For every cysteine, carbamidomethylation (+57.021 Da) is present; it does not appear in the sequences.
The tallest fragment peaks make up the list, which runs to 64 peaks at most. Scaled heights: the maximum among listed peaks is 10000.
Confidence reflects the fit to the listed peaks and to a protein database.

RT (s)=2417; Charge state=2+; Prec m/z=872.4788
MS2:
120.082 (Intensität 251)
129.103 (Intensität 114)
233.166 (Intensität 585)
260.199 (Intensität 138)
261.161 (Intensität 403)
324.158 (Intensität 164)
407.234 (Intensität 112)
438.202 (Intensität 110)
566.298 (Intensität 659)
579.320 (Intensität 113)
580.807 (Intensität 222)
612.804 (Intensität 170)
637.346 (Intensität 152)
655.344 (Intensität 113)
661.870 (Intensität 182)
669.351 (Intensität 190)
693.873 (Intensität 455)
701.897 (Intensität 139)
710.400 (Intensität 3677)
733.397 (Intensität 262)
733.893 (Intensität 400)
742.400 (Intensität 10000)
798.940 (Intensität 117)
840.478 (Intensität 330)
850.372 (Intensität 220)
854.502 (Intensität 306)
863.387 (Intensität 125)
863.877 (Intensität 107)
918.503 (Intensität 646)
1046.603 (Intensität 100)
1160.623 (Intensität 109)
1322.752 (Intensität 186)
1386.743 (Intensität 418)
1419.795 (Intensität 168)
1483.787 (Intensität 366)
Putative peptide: FLPPENKPLETAM[+15.9949]LK
Probability correct: 99%
PTMs: oxidation on M13 | Formula: C80H130N18O23S | Monoisotopic mass: 1742.9277 Da | Share of listed intensity explained: 92% | Bond coverage: 8 of 14 | Species: Homo sapiens | Observed mass: 1742.943 Da
Peak labels:
260.199: y2
407.234: y3
579.320: y5
918.503: y8
1046.603: y9
1386.743: y12
693.873: y12^2+
1483.787: y13
742.400: y13^2+
798.940: y14^2+
261.161: b2
129.103: y1-H2O
854.502: y8-CH4SO
661.870: y12-CH4SO^2+
1419.795: y13-CH4SO
710.400: y13-CH4SO^2+
733.397: y13-H2O^2+
733.893: y13-NH3^2+
566.298: b5-H2O
233.166: a2
840.478: prec-CH4SO^2+
324.158: int PPE
438.202: int PPEN
120.082: imm F

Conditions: The sample analysed here came from Homo sapiens. For digestion, trypsin was used. The experiment used HCD for fragmentation.